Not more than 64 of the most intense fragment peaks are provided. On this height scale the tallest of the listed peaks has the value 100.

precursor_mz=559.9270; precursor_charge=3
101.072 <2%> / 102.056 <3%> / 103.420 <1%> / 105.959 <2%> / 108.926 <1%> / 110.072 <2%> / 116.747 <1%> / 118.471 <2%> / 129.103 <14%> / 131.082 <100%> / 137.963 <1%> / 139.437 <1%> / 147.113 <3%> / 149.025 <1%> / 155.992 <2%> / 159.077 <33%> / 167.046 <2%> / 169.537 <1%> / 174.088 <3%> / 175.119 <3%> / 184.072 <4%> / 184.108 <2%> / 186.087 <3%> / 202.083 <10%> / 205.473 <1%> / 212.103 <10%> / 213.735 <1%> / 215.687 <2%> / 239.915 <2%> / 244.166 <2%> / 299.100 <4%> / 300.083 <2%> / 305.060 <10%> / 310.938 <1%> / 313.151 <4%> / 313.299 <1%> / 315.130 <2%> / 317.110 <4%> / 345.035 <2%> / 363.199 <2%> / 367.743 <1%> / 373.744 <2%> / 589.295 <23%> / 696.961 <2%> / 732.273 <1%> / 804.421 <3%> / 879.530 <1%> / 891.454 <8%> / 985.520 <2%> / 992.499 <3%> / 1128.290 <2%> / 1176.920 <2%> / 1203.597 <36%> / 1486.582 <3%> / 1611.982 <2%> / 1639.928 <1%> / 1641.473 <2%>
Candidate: SANSDPNTSSKPESTR, 0.99
Elemental formula: C65H108N22O30
Precursor mass error: -0.6 ppm
Share of listed intensity explained: 76%
Backbone bonds with an ion: 8 of 15
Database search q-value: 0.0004
Protein match: General transcription factor 3C polypeptide 1 (Gtf3c1, Q8K284)
Residues whose order the peaks leave open: S1-A2, N3-D5, P6-N7, S10-K11, P12-E13, S14-T15
Fragment matches:
102.056 imm(E)
131.082 a2
159.077 b2
174.088 int(NS-CO)
175.119 y1
184.072 int(NS-H2O)
184.108 int(PN-CO)
186.087 int(AN)
202.083 int(NS)
212.103 int(PN)
299.100 int(NSD-H2O)
313.151 int(PNT)
317.110 int(NSD)
363.199 y3
589.295 y5
804.421 y7
891.454 y8
992.499 y9
1203.597 y11

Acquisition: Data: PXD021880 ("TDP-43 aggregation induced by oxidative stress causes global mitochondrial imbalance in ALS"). The material is from Mus musculus. Peptides were produced with trypsin as the protease. Measurements were performed with Q Exactive HF as the instrument. Fragment peaks have been charge-reduced to 1+ wherever their charge could be determined.